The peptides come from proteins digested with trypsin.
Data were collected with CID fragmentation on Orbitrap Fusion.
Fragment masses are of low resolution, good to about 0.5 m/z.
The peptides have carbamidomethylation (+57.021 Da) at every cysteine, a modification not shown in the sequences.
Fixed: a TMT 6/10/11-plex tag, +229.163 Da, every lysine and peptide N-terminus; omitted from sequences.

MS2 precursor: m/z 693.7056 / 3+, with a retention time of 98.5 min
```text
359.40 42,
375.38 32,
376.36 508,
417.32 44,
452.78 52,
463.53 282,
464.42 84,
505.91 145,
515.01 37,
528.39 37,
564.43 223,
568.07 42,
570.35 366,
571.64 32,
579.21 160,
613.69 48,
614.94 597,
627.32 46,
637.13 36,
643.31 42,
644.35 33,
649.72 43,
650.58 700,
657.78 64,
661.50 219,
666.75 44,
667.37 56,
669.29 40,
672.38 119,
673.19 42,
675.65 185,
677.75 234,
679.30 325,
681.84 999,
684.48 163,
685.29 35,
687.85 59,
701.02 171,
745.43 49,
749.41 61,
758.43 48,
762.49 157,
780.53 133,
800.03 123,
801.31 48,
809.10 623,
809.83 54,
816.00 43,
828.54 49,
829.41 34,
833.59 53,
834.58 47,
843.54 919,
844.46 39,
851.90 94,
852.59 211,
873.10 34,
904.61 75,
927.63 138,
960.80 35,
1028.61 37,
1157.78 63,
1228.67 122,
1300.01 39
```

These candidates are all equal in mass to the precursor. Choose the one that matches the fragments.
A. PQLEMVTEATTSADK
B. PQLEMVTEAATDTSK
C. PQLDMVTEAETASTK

(B)

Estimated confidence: 0.99
Fragment matches:
m/z 376.36: y1
m/z 463.53: y2
m/z 564.43: y3
m/z 679.30: y4
m/z 780.53: y5
m/z 828.54: b5
m/z 927.63: b6
m/z 1028.61: b7
m/z 515.01: b7++
m/z 1157.78: b8
m/z 579.21: b8++
m/z 1228.67: b9
m/z 614.94: b9++
m/z 650.58: b10++
m/z 701.02: b11++
m/z 758.43: b12++
m/z 809.10: b13++
m/z 852.59: b14++
m/z 359.40: y1-NH3
m/z 661.50: y4-H2O
m/z 762.49: y5-H2O
m/z 833.59: y6-H2O
m/z 904.61: y7-H2O
m/z 505.91: b7-H2O++
m/z 570.35: b8-H2O++
m/z 800.03: b13-H2O++
m/z 843.54: b14-H2O++
m/z 464.42: y2 iso1
m/z 829.41: b5 iso1